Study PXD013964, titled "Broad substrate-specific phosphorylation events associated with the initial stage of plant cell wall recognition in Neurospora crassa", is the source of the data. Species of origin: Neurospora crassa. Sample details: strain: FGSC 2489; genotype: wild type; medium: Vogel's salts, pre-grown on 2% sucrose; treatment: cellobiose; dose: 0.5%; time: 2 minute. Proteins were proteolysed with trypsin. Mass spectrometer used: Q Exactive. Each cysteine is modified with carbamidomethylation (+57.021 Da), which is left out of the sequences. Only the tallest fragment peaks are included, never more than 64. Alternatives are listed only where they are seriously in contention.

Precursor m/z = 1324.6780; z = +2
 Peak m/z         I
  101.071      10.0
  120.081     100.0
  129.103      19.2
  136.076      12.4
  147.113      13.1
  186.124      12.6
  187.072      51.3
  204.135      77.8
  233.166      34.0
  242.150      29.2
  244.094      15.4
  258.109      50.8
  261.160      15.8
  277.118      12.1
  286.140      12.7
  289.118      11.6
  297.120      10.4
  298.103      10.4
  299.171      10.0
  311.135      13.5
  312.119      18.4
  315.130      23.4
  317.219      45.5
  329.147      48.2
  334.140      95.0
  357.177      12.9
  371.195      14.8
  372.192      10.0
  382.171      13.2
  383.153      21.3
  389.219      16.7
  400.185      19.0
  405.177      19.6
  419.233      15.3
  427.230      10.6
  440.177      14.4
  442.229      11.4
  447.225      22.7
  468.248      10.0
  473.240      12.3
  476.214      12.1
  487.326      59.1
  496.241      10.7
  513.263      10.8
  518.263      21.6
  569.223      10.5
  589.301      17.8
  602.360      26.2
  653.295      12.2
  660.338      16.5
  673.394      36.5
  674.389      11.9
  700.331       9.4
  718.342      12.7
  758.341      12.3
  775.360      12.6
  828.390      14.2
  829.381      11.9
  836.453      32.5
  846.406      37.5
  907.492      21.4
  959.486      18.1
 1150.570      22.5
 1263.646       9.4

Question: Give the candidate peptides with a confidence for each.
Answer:
1) GEFIQEAAILQNAINEAYADGLIGK: 99%

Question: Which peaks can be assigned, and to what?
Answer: y1 +K 147.11 | y2 +G 204.14 | y3 +I 317.22 | y5 +GL 487.33 | y7 +AD 673.39 | y8 +Y 836.45 | y9 +A 907.49 | y11 +NE 1150.57 | b2 +GE 187.07 | b3 +F 334.14 | b4 +I 447.23 | b7 +QEA 775.36 | b8 +A 846.41 | b9 +I 959.49 | y1-H2O 129.10 | y2-H2O 186.12 | b7-NH3 758.34 | b8-H2O 828.39 | b8-NH3 829.38 | a4 419.23 | int FI-CO 233.17 | int IQ 242.15 | int NE 244.09 | int QE 258.11 | int FI 261.16 | int EF 277.12 | int DGL 286.14 | int NEA-H2O 297.12 | int NAI 299.17 | int QEA-H2O 311.14 | int NEA 315.13 | int QEA 329.15 | int INE 357.18 | int IQE 371.20 | int FIQ 389.22 | int QEAA 400.19 | int LQNA 427.23 | int IQEA 442.23 | int EFIQ 518.26 | imm Q 101.07 | imm F 120.08 | imm Y 136.08

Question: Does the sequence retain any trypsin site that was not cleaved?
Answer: None.

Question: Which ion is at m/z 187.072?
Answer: m/z 187.072 = b2; the first 2 residues (GE), charge 1+.

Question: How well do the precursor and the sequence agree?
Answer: Theory gives m/z 1324.6819; the error is then -3.0 ppm.

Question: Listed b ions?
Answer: b2, b3, b4, b7, b8 and b9.